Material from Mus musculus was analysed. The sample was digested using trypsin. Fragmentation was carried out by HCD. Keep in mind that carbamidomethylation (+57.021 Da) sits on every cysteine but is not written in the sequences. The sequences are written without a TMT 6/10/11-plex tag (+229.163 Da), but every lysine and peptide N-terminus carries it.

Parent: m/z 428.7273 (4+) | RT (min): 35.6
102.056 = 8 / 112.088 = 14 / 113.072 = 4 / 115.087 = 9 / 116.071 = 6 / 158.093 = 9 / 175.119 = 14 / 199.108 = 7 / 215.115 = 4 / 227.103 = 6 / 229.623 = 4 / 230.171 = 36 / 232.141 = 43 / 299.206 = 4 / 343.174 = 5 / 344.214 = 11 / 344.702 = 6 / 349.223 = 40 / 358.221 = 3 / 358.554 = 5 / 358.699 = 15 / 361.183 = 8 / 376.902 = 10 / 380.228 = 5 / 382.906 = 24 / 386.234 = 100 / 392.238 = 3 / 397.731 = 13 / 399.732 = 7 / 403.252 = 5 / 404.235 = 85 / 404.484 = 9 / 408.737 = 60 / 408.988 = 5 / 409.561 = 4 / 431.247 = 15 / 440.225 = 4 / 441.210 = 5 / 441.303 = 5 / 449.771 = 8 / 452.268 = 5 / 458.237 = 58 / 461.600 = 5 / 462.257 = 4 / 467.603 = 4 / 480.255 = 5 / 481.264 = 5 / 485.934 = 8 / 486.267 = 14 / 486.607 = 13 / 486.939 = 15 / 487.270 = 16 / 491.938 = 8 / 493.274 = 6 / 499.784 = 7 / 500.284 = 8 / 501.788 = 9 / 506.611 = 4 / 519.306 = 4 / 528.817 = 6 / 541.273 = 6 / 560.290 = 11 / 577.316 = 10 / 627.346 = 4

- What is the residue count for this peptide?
  10 amino acid residues.

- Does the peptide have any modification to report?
  Yes, record phosphorylation on T6.

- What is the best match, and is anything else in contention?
  #1 NSERKT[+79.9663]PEGR (99%)

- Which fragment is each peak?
  102.056	E immonium
112.088	R-NH3 immonium
158.093	y1-NH3
175.119	y1
215.115	y2-NH3
229.623	y4++
230.171	tag ion
232.141	y2
343.174	y3-H2O
344.214	b1
358.554	b5+++
358.699	b4++
361.183	y3
403.252	a2
404.235	p-H3PO4++++
404.484	p-H3PO4++++ isotope
431.247	b2
440.225	y4-H2O
441.210	y4-NH3
449.771	y6-H3PO4++
458.237	y4
528.817	b5-NH3++
541.273	y5-H3PO4
560.290	b3